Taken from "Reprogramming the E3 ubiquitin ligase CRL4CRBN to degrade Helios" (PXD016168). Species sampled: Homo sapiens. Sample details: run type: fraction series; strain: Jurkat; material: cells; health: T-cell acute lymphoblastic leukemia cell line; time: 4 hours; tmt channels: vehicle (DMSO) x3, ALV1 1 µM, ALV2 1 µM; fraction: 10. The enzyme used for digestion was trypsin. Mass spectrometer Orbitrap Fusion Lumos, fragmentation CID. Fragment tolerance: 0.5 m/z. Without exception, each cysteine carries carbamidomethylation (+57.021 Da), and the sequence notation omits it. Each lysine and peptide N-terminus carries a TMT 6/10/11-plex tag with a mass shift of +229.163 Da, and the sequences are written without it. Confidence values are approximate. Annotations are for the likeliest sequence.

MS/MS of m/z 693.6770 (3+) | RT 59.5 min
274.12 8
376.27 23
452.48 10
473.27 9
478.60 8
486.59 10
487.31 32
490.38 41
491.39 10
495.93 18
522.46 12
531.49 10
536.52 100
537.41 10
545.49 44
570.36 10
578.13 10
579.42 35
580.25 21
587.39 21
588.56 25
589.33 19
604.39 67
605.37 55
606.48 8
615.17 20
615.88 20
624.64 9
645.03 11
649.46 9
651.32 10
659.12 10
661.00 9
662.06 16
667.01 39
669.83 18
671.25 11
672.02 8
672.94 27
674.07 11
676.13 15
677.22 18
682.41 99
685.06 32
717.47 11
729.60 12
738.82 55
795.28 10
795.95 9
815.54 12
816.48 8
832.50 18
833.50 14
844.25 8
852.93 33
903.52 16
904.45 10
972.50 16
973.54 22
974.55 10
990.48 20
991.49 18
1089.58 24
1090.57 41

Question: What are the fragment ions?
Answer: y1 at 376.27 | y2 at 490.38 | y3 at 604.39 | y4 at 717.47 | y5 at 832.50 | y6 at 903.52 | y7^2 at 495.93 | b11^2 at 738.82 | b12^2 at 795.28 | y2-NH3 at 473.27 | y3-NH3 at 587.39 | b10-H2O^2 at 672.94 | y6^2 or b5^2 at 452.48 | b7-H2O^2 or y8-H2O^2 at 536.52 | y8^2 or b7^2 at 545.49 | b6 or y7 at 990.48 | y8 or b7 at 1089.58 | y2 M+1 at 491.39 | y6 M+1 at 904.45

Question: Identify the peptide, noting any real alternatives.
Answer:
1. M[+15.9949]YTDM[+15.9949]SVSADLNNK (confident)

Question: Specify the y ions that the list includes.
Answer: y1, y2, y3, y4, y5, y6 and y7.

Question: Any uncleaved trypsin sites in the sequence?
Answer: Zero missed sites.

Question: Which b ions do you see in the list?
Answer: b11 and b12.